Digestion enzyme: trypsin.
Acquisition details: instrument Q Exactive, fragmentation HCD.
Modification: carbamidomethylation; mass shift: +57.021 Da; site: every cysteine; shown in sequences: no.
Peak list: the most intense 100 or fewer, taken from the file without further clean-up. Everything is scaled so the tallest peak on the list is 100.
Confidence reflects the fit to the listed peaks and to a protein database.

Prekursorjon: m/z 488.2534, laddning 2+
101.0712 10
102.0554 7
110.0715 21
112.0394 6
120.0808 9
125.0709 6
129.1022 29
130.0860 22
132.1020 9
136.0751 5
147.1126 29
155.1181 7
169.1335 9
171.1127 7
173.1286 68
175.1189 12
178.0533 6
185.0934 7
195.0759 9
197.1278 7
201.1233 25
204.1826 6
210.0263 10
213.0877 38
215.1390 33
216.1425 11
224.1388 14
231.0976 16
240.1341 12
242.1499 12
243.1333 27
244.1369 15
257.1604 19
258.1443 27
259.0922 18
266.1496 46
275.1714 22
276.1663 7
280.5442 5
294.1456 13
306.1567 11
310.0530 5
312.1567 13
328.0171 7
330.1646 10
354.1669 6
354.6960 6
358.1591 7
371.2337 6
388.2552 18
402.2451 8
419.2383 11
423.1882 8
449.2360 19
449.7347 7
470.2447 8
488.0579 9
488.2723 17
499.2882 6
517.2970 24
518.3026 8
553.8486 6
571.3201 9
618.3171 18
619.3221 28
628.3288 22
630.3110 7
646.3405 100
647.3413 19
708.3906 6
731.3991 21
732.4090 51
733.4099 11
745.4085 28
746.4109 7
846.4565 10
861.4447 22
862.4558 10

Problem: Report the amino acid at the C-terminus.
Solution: Lysine, written K.

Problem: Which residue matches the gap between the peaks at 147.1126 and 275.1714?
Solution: That is a gap of 128.0588, so it matches glutamine (Q) (residue mass 128.0586).

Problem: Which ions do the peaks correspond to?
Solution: 147.1126 y1, 275.1714 y2, 388.2552 y3, 517.2970 y4, 646.3405 y5, 745.4085 y6, 846.4565 y7, 231.0976 b2, 330.1646 b3, 129.1022 y1-H2O, 130.0860 y1-NH3, 257.1604 y2-H2O, 258.1443 y2-NH3, 499.2882 y4-H2O, 628.3288 y5-H2O, 213.0877 b2-H2O, 312.1567 b3-H2O, 102.0554 a1, 358.1591 int. VEE, 101.0712 imm(Q), 518.3026 y4 isotope, 647.3413 y5 isotope, 746.4109 y6 isotope

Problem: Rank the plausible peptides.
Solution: {"[Acetyl]-STVEELQK": "near certain, 99%"}

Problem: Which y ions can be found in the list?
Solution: y1, y2, y3, y4, y5, y6 and y7.

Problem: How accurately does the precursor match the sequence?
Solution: Referenced to the computed m/z of 488.2533, the error is +0.2 ppm.